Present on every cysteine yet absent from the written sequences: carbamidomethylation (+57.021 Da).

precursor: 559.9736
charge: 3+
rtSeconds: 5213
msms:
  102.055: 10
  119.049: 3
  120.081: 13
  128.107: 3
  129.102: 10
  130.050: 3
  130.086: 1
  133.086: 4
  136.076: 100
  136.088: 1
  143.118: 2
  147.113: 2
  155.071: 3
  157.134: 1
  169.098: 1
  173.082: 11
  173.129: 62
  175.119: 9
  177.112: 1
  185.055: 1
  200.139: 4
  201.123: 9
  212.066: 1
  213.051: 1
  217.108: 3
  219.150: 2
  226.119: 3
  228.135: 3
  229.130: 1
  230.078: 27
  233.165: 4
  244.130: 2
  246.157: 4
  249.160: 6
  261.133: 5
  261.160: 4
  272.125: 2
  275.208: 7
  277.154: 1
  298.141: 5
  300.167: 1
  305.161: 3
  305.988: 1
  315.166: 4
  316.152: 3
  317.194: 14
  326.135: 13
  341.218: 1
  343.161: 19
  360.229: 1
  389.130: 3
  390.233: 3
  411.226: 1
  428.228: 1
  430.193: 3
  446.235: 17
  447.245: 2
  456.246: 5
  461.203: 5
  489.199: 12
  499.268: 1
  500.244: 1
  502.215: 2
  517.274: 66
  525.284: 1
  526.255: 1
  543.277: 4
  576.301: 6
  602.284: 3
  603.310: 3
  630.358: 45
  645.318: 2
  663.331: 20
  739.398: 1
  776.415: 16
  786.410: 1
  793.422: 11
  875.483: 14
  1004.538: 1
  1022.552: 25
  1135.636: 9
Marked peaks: y1 = 147.113, y2 = 275.208, y3 = 390.233, y5 = 576.301, y6 = 663.331, y7 = 776.415, y8 = 875.483, y9 = 1022.552, y10 = 1135.636, y13^2 = 739.398, b2 = 201.123, b3 = 316.152, b4 = 430.193, b5 = 543.277, y1-H2O = 129.102, y1-NH3 = 130.086, y6-H2O = 645.318, y9-H2O = 1004.538, b3-H2O = 298.141, b5-NH3 = 526.255, b7-NH3 = 786.410, a2 = 173.129, int(NII) = 341.218, int(LDN) = 343.161, int(IFV) = 360.229, int(SGED) = 389.130, int(LDNI) = 456.246, imm E = 102.055, imm F = 120.081
Peptide call: SLDNIIFVISGEDKK 99%
Modified residues: none
Elemental formula: C75H124N18O25
Matched intensity: 38%
Protein: Uncharacterized protein (CD630_27160, Q183F1)
Residues: 526-540
Species: Clostridioides difficile
Precursor neutral mass: 1676.899 Da

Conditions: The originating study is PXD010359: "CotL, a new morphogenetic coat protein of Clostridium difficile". Organism(s): Clostridioides difficile 630. Experimental condition: strain: 630; material: spores; extract: total spore proteins, urea 8 M. The sample was digested using trypsin. How were the spectra acquired? On Q Exactive HF, using HCD.